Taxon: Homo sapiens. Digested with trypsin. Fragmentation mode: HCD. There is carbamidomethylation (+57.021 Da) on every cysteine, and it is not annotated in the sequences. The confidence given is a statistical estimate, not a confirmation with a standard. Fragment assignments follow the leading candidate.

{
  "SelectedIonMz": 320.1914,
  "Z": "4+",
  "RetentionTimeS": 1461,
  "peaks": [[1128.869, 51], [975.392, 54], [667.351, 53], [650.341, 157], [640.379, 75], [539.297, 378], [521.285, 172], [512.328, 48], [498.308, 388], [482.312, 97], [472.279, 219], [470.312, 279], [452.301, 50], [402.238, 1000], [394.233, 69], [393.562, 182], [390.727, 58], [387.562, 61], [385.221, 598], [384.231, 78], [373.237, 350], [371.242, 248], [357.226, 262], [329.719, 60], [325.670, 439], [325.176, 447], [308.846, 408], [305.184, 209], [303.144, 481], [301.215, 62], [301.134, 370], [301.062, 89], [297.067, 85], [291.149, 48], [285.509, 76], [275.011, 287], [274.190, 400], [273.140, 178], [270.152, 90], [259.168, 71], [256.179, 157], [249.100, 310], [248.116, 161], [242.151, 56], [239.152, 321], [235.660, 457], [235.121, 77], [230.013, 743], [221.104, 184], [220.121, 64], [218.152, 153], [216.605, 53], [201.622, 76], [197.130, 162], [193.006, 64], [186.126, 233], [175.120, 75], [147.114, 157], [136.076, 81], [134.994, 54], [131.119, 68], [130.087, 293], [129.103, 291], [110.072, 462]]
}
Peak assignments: 110.072 -> Imm-H | 129.103 -> y1-H2O | 130.087 -> y1-NH3 | 147.114 -> y1 | 201.622 -> y4++ | 218.152 -> y2 | 235.121 -> internal HP | 239.152 -> b2-NH3 | 242.151 -> internal IQ | 256.179 -> b2 | 270.152 -> y5++ | 305.184 -> y3 | 325.176 -> y6-H2O++ | 325.670 -> y6-NH3++ | 357.226 -> a3 | 384.231 -> y4-H2O | 385.221 -> b3 | 390.727 -> y7++ | 393.562 -> y10+++ | 402.238 -> y4 | 470.312 -> a4 | 498.308 -> b4 | 521.285 -> y5-H2O | 539.297 -> y5 | 667.351 -> y6
Putative peptide: VREIIQHPSAK [0.99]
Molecular formula: C56H96N18O16
Calculated mass: 1276.7252 Da
Precursor mass error: +8.8 ppm
Intensity explained: 50%
Bonds covered: 10 of 10
Species: Homo sapiens
Measured neutral mass: 1276.736 Da
Order not shown by the fragments: none